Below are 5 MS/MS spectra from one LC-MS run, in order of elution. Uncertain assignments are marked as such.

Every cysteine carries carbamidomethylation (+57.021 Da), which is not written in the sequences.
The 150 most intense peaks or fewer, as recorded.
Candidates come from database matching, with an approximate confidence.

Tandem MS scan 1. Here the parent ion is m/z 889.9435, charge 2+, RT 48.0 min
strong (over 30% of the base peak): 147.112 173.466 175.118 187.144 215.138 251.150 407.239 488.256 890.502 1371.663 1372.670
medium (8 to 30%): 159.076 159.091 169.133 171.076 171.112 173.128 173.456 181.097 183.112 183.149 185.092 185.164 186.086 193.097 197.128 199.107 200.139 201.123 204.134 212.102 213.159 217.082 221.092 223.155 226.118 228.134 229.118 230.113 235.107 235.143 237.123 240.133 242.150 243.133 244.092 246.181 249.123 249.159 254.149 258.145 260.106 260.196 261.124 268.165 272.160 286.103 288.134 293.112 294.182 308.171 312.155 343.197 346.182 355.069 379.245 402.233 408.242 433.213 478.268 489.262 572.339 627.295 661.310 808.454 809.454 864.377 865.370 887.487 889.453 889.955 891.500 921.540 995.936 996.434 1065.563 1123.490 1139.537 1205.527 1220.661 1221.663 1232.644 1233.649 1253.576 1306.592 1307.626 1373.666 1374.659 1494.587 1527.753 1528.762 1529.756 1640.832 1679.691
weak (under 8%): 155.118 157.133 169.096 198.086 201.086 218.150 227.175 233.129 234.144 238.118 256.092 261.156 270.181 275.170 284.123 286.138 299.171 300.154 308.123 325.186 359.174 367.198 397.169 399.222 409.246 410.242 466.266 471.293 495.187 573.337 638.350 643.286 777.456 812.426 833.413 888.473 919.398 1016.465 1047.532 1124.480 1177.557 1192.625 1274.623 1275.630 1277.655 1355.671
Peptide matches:
#1 GYSSYGNQIGLATGYVK as its M+1 isotope 75%
#2 something else 25%
Measured neutral mass: 1777.872 Da (M+1 peak)
Peak assignments: y1 at 147.112, y8 at 808.454, a2 at 193.097, y12 at 1220.661, y9 at 921.540, y8 M+1 at 809.454, y2 at 246.181, b2 at 221.092, y12 M+1 at 1221.663, b3 at 308.123, y6 at 638.350, y4 at 466.266

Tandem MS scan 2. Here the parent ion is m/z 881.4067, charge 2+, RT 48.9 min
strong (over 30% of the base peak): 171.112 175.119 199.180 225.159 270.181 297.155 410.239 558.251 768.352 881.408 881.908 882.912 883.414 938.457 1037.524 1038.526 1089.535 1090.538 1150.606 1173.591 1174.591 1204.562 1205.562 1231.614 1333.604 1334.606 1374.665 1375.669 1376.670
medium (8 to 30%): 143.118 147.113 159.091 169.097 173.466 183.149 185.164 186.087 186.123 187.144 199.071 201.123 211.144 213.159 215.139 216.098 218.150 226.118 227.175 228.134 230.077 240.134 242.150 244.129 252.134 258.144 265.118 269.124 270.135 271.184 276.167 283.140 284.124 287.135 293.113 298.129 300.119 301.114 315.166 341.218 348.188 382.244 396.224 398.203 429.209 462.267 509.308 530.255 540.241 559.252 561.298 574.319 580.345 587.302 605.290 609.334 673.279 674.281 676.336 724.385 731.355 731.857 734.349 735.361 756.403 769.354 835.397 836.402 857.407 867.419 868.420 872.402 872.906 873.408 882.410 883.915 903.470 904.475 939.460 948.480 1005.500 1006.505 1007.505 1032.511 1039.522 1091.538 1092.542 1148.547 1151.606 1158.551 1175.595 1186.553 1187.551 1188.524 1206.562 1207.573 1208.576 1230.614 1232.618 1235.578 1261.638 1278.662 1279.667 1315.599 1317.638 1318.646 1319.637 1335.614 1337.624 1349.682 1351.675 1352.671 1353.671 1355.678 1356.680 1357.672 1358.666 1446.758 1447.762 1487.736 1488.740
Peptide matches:
#1 AGGDKEN(deam)GEFFFSVTR 99%
Measured neutral mass: 1760.799 Da
Peak assignments: y10 at 1204.562, y9 at 1089.535, parent++ M+1 at 881.908, parent++ at 881.408, y11 at 1333.604, y10 M+1 at 1205.562, y9 M+1 at 1090.538, y11 M+1 at 1334.606, parent++ M+3 at 882.912, b6 at 558.251, y1 at 175.119, parent++ M+2 at 882.410, b6-H2O at 540.241, y7 at 903.470, b7 at 673.279, b4 at 301.114, y10 M+2 at 1206.562, y6 at 756.403, y5 at 609.334, y12++ at 731.355, y4 at 462.267, y11 M+2 at 1335.614, b3 at 186.087, b5 at 429.209, parent-H2O++ M+1 at 872.906, y9 M+2 at 1091.538, parent-H2O++ at 872.402, y7 M+1 at 904.475, y10-H2O M+1 at 1187.551, y10 M+3 at 1207.573, y8 at 1032.511, y11-H2O at 1315.599, y2 at 276.167, b6 M+1 at 559.252, y10-H2O at 1186.553, y12++ M+1 at 731.857, b7 M+1 at 674.281, a6 at 530.255, y9 M+3 at 1092.542, parent-H2O++ M+2 at 873.408, internal GGD at 230.077

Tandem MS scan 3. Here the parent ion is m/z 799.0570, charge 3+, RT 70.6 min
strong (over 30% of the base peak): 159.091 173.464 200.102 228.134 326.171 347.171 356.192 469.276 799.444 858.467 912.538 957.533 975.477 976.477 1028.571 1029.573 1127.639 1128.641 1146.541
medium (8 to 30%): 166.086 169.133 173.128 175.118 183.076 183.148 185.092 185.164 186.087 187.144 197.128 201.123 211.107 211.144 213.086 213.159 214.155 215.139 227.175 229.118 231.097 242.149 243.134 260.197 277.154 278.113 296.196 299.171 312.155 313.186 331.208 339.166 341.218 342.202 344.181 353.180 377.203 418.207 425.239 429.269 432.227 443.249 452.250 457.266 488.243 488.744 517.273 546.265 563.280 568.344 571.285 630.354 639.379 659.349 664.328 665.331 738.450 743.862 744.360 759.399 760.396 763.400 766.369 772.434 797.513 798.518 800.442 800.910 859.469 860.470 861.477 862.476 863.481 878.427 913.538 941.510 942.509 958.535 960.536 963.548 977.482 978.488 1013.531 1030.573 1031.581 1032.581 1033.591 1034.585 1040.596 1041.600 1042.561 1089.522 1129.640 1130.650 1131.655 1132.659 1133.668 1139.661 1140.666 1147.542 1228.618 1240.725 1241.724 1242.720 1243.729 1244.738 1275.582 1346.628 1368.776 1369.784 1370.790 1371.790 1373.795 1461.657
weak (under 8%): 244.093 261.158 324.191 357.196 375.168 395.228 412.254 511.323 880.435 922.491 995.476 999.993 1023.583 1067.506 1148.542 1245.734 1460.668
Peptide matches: none found
Measured neutral mass: 2394.149 Da

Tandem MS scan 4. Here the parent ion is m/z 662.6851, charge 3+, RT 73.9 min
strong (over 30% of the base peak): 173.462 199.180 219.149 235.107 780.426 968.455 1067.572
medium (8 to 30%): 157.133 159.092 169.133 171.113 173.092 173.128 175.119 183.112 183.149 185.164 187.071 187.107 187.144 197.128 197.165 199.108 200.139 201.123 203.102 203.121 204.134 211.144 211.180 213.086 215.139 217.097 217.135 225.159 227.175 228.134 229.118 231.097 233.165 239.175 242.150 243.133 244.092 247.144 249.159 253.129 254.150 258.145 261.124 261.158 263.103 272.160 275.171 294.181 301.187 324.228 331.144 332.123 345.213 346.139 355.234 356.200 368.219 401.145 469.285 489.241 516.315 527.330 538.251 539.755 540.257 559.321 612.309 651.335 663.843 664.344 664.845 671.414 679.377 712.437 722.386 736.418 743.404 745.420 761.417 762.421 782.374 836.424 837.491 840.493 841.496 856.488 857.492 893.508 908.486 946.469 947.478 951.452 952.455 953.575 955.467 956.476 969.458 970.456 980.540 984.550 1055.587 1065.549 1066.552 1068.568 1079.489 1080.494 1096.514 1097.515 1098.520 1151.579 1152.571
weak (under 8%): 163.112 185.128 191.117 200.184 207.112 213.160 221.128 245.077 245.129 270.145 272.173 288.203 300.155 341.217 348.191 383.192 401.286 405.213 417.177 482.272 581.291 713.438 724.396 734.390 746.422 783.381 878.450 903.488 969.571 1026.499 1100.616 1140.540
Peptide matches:
#1 VFTPLLYSIDNYGNIQK as its M+1 isotope 90%
Measured neutral mass: 1985.033 Da (M+1 peak)
Peak assignments: a2 at 219.149, b2 at 247.144, y5 at 559.321, y2-NH3 at 258.145, y6 at 722.386, y8 at 951.452, y7 at 836.424, y2 at 275.171, b6 at 671.414, y8 M+1 at 952.455, y10 at 1151.579, b3 at 348.191

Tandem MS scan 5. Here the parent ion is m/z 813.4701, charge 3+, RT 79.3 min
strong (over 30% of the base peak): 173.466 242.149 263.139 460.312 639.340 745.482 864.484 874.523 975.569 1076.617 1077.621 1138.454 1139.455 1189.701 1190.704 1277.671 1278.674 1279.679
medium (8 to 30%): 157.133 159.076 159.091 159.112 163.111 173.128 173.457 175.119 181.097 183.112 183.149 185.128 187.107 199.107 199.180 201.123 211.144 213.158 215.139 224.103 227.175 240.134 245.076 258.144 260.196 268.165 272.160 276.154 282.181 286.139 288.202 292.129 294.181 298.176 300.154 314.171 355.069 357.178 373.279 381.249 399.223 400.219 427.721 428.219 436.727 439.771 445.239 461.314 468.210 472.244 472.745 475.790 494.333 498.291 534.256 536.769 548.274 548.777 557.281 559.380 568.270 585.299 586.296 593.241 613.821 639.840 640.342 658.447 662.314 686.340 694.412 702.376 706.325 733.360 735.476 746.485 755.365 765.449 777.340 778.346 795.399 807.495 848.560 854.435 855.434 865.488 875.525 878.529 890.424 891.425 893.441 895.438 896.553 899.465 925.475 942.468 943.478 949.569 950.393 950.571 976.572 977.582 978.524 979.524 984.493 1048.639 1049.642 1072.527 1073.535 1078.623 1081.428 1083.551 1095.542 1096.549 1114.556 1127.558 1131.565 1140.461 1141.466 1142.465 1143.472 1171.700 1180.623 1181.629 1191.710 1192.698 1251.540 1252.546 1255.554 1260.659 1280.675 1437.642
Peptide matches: unknown
Measured neutral mass: 2437.388 Da

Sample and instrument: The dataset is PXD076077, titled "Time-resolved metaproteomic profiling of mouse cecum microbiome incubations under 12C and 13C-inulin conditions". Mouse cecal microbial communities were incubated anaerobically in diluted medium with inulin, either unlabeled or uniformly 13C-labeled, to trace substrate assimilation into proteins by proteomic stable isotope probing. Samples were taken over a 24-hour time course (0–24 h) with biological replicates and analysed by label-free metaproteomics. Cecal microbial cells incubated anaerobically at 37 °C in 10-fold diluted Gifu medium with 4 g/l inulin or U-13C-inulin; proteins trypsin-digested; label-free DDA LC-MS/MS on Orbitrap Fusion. Enzyme used for proteolysis: trypsin. MS2 spectra: HCD, acquired on Orbitrap Fusion.